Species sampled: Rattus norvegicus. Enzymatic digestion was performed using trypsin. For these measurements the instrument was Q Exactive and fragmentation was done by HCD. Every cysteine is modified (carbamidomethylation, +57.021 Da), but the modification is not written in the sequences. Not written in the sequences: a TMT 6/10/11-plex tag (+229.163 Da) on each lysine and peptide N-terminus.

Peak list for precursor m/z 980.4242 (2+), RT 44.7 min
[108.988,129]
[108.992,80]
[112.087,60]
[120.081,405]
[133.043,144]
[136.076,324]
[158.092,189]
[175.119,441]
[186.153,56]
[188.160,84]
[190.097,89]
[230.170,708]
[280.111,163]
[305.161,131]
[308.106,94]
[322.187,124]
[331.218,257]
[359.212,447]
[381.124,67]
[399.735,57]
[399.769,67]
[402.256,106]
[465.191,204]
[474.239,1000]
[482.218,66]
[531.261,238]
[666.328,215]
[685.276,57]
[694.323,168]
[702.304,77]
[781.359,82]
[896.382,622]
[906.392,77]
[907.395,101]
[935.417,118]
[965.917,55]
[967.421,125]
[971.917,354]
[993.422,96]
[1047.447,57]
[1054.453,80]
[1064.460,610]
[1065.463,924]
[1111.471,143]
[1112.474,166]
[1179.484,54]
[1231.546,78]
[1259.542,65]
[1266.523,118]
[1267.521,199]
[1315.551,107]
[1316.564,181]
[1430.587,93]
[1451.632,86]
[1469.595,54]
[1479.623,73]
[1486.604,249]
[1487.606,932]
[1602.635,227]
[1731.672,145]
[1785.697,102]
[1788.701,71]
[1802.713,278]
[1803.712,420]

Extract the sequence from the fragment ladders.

From precursor m/z 980.4242 and charge 2+, the neutral mass comes to 1958.834 Da.

y ladder, starting at 19.018 for water plus a proton, read from the C-terminus:
y1 175.119: +156.101 = R
y2 322.187: +147.068 = F
y3 482.218: +160.031 = C(+57.02)
y5 702.304: +220.086 = a gap (could be G + Y, in either order)
y7 906.392: +204.088 = a gap (could be F + G, in either order)
y8 993.422: +87.030 = S
y9 1064.460: +71.038 = A
y10 1179.484: +115.024 = D
y11 1266.523: +87.039 = S
y13 1486.604: +220.081 = a gap (could be G + Y, in either order)
MH+ exceeds the last y ion by 473.24, corresponding to a gap (could be D + E, or M(+15.99) + P, after taking off the terminal +229.16, in either order)

The b ladder begins at 1.007 (a proton) and is read from the N-terminus:
b1 359.212: +358.205 = E with the terminal +229.16
b2 474.239: +115.027 = D
b3 531.261: +57.022 = G
b4 694.323: +163.062 = Y
b5 781.359: +87.036 = S
b6 896.382: +115.023 = D
b7 967.421: +71.039 = A
b8 1054.453: +87.032 = S
b9 1111.471: +57.018 = G
b11 1315.551: +204.080 = a gap (could be F + G, in either order)

Between the cleavages of b 1111.471 and y 702.304, by the precursor mass: 147.07 = F
Between the cleavages of b 1315.551 and y 702.304, by the precursor mass: 57.01 = G
Between the cleavages of b 1315.551 and y 482.218, by the precursor mass: 163.08 = Y

The match is EDGYSDASGFGYCFR (calculated mass 1958.831 Da).

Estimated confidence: 99%
Ions assigned:
ion	m/z
imm R-NH3	112.087
imm F	120.081
imm C(cam)	133.043
imm Y	136.076
y1-NH3	158.092
y1	175.119
intact tag	230.170
internal CF-CO	280.111
y2-NH3	305.161
internal CF	308.106
y2	322.187
a1	331.218
b1	359.212
internal GYC	381.124
y3-NH3	465.191
b2	474.239
y3	482.218
b3	531.261
a4	666.328
y5-NH3	685.276
b4	694.323
y5	702.304
b5	781.359
b6	896.382
y7	906.392
b7	967.421
precursor-NH3++	971.917
y8	993.422
b8	1054.453
y9	1064.460
b9	1111.471
b9 iso1	1112.474
y10	1179.484
y11	1266.523
b11	1315.551
y13	1486.604